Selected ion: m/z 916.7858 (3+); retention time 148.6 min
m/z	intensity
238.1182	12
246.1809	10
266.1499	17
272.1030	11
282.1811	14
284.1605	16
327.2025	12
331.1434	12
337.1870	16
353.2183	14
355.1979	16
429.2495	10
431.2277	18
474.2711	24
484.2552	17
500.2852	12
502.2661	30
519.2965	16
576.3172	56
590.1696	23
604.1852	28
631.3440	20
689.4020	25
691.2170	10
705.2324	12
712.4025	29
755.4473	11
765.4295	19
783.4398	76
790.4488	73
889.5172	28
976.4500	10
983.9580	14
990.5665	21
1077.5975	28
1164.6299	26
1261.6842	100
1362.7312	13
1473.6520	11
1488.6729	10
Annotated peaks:
* 238.1182 = b3-H2O
* 246.1809 = y2
* 266.1499 = PSV-H2O internal
* 282.1811 = PLA internal
* 284.1605 = PSV internal
* 327.2025 = a4
* 331.1434 = LGC[Carbamidomethyl] internal
* 337.1870 = b4-H2O
* 355.1979 = b4
* 429.2495 = FPLA internal
* 431.2277 = PSVF internal
* 474.2711 = a5
* 484.2552 = b5-H2O
* 502.2661 = b5
* 519.2965 = y4
* 576.3172 = y5
* 604.1852 = PC[Propionamide]C[Carbamidomethyl]GD internal
* 631.3440 = y12²⁺
* 689.4020 = y6
* 705.2324 = PC[Propionamide]C[Carbamidomethyl]GDT internal
* 712.4025 = b7
* 755.4473 = a8
* 765.4295 = b8-H2O
* 783.4398 = b8
* 790.4488 = y7
* 889.5172 = y8
* 990.5665 = y9
* 1077.5975 = y10
* 1164.6299 = y11
* 1261.6842 = y12
* 1362.7312 = y13
Peptide: APSVFPLAPC[Propionamide]C[Carbamidomethyl]GDTPSSTVTLGC[Carbamidomethyl]LVK [70%]

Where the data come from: The sample was sourced from Mus musculus. The enzyme used for digestion was trypsin. Instrument | Q Exactive Plus.